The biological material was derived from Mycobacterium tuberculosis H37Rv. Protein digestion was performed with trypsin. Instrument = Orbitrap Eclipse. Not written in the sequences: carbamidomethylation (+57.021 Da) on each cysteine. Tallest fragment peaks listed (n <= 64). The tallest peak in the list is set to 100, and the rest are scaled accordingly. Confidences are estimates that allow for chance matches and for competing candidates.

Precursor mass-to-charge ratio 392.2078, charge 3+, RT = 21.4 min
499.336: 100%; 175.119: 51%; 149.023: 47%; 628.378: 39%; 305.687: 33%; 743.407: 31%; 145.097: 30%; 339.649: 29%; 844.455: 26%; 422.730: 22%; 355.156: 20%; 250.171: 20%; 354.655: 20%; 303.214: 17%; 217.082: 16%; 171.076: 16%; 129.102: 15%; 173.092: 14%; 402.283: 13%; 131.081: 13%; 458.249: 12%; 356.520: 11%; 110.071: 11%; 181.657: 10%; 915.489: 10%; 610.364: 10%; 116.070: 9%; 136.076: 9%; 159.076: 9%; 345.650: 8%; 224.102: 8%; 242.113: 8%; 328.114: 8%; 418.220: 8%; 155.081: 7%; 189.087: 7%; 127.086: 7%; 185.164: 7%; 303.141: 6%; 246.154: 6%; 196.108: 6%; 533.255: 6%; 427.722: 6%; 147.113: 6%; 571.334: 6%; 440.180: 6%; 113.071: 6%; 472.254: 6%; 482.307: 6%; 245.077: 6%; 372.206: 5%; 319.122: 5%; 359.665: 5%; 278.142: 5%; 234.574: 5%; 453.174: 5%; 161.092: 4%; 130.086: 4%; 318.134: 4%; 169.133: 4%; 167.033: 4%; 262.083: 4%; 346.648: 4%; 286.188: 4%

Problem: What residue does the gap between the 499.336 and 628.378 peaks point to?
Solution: The spacing of 129.042 matches glutamate (E), whose residue mass is 129.043.

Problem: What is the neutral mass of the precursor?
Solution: 1173.602 Da, i.e. (m/z − 1.00728) × 3.

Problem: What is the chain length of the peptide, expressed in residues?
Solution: Number of residues: 11.

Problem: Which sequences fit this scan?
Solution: ASTATDEPVKR [near certain]

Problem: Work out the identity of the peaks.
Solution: 131.081 = a2, 145.097 = internal-TA-CO, 155.081 = internal-TA-H2O, 159.076 = b2, 161.092 = internal-ST-CO, 171.076 = internal-ST-H2O, 173.092 = internal-TA, 175.119 = y1, 189.087 = internal-ST, 217.082 = internal-TD, 242.113 = b3-H2O, 245.077 = internal-DE, 250.171 = y4 2+, 286.188 = y2-NH3, 303.214 = y2, 305.687 = y5-H2O 2+, 372.206 = y6 2+, 402.283 = y3, 422.730 = y7 2+, 458.249 = y8 2+, 482.307 = y4-NH3, 499.336 = y4, 610.364 = y5-H2O, 628.378 = y5, 743.407 = y6, 844.455 = y7, 915.489 = y8